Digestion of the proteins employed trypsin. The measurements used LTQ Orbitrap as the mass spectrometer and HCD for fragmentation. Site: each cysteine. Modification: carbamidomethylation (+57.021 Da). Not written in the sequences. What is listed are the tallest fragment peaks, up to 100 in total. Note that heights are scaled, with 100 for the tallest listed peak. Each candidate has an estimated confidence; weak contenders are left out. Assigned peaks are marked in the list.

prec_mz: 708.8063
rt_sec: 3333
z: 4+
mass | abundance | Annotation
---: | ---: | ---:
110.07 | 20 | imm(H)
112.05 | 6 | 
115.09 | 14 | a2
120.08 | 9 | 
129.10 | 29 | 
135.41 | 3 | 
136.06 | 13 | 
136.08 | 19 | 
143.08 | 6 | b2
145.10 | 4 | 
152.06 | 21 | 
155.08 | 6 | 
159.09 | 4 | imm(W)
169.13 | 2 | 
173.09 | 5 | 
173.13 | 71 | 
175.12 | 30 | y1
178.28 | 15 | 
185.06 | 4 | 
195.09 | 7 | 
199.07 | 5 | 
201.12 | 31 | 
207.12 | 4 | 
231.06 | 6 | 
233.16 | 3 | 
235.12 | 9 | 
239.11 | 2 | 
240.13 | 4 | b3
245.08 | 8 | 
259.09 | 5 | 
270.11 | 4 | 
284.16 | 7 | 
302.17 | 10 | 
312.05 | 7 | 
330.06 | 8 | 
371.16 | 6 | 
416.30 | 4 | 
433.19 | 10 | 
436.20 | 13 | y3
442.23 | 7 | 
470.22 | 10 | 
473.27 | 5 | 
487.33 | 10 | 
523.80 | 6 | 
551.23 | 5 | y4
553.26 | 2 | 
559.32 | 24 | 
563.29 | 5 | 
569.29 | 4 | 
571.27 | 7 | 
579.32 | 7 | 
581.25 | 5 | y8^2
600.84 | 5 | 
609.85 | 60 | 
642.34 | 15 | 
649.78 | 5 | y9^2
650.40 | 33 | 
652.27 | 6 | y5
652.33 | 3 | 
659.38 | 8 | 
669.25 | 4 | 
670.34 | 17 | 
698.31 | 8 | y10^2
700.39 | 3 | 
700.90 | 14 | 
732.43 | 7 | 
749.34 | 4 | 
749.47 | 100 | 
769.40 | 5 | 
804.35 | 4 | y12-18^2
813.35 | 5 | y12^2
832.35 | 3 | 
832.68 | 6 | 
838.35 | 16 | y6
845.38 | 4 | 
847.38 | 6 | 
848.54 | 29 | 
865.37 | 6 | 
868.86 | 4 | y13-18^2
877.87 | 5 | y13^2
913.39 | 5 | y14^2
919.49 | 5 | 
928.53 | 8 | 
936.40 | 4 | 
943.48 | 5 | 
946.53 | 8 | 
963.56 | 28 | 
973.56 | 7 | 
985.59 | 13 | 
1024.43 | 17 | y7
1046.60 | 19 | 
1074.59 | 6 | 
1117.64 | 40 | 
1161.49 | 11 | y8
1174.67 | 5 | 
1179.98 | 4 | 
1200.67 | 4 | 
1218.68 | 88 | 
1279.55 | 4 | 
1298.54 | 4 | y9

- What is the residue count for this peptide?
  The peptide has 24 residues.

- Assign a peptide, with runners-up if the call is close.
  AAPVHTGEEDAEETPHHWWTDTCR
Reliability: 99%

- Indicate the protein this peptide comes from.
  Processing of 1, ribonuclease P/MRP family, (S. cerevisiae) (Pop1, Q8K205), residues 449 to 472.

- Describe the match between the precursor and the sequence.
  The calculated value is m/z 708.8071, and the resulting error is -1.2 ppm.

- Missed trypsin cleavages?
  No.